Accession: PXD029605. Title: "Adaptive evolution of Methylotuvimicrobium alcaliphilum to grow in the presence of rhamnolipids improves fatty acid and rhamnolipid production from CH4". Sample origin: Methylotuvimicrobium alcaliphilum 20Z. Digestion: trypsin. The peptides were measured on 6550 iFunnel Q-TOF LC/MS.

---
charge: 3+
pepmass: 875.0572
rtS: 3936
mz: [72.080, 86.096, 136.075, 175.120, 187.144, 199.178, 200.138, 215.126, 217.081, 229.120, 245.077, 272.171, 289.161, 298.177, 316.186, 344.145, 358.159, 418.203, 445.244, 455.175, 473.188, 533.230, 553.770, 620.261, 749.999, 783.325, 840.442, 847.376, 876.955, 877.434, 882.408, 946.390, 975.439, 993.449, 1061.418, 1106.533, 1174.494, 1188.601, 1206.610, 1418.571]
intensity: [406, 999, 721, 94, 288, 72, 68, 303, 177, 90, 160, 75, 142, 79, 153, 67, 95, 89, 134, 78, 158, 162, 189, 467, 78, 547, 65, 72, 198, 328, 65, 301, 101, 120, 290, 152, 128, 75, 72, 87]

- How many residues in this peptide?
  Its length is 22 residues.

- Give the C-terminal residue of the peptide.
  Arginine, i.e. R.

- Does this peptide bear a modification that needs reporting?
  None.

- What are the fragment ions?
  imm. L/I: 86.10
imm. Y: 136.08
y6+: 783.33
y5+: 620.26
imm. V: 72.08
y7+: 946.39
y8+: 1061.42
a2+: 187.14
internal TD: 217.08
y4+: 533.23
internal DE: 245.08
internal DELD: 473.19
b3+: 316.19
b10+: 1106.53
y2+: 289.16
b4-H2O+: 445.24
y9+: 1174.49
b9+: 993.45
b9-H2O+: 975.44
internal DEL: 358.16
y1+: 175.12
internal LD: 229.12
y3+: 418.20
y11+: 1418.57
b3-H2O+: 298.18
b8-H2O+: 847.38
internal VDE: 344.15

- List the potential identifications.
  TLTFTDGEQLVDELDYYSDENR (very strong)